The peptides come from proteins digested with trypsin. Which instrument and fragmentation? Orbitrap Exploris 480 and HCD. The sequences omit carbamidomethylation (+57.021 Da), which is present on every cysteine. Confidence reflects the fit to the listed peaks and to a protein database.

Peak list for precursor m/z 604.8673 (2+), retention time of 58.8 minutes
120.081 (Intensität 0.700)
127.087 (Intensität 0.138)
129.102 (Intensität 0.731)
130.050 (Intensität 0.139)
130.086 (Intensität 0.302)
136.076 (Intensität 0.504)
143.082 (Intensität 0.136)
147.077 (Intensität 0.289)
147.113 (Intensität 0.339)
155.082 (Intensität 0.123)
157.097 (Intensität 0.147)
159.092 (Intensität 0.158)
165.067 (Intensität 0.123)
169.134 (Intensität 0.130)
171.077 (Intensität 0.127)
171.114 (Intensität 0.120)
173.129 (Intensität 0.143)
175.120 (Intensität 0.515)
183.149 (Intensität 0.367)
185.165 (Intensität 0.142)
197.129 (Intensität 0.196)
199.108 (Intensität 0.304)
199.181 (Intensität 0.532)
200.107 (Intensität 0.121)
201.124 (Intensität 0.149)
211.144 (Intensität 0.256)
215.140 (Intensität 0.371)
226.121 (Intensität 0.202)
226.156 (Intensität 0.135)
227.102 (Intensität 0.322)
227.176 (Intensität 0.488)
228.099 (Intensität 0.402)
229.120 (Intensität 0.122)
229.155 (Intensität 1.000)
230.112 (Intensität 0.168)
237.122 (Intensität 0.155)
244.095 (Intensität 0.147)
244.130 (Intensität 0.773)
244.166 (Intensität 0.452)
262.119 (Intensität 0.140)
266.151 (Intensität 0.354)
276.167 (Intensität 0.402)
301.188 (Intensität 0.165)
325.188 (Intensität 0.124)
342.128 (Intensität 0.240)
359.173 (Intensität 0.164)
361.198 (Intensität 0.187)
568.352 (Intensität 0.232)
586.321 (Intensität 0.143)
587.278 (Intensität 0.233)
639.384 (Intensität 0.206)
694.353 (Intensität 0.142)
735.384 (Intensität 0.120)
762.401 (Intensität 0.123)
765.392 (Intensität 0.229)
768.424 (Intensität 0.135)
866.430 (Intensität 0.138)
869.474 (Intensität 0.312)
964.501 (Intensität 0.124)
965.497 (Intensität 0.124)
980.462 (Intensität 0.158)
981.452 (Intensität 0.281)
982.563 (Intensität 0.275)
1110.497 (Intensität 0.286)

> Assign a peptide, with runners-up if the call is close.
1. ILLTEAPINPK, 99%

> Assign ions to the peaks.
y1-18 at 129.10, a2 at 199.18, b2 at 227.18, y2 at 244.17, y5-17^2+ at 276.17, y1 at 147.11, y8 at 869.47, y1-17 at 130.09, y9 at 982.56, y5 at 568.35, y6 at 639.38, y2-18 at 226.16, y7 at 768.42, internal-PIN at 325.19

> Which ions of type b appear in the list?
b2.

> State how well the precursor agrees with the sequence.
We calculate m/z 604.8661, so the error is +2.0 ppm.

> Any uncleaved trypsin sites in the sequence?
None were missed.